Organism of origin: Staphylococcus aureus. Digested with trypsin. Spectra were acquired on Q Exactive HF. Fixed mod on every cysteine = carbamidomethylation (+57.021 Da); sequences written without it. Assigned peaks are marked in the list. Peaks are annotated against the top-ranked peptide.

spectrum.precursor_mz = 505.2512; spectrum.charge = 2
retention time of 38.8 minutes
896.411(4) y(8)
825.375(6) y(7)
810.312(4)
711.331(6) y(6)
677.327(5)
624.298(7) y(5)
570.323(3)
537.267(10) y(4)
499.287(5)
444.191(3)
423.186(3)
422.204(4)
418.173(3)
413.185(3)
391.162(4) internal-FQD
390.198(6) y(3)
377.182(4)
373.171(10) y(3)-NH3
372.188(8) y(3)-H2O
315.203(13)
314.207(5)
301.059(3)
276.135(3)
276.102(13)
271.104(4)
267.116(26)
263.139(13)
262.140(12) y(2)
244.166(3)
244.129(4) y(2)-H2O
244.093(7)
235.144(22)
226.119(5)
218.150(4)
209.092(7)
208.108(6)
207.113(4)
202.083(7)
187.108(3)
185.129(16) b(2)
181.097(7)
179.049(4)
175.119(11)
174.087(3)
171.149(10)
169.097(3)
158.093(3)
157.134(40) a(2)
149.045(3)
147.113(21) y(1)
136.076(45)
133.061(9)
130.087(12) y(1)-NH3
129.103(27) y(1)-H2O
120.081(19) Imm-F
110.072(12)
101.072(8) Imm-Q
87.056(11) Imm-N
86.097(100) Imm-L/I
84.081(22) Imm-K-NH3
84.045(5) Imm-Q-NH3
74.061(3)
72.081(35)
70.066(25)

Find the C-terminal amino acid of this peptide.
It is lysine (K).

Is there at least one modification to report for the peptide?
Nope.

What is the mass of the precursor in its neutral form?
With 1.00728 as the proton mass, (m/z − 1.00728) × 2 = 1008.488 Da.

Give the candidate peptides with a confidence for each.
LANSSFQDK
Estimated confidence: confident
Competing matches: none found

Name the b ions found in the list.
b2.

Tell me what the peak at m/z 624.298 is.
m/z 624.298 is due to y(5), that is, the last 5 residues (SFQDK), charge 1+.

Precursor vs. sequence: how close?
Taking 505.2511 as the calculated m/z, the error equals +0.2 ppm.

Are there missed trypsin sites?
No site was missed.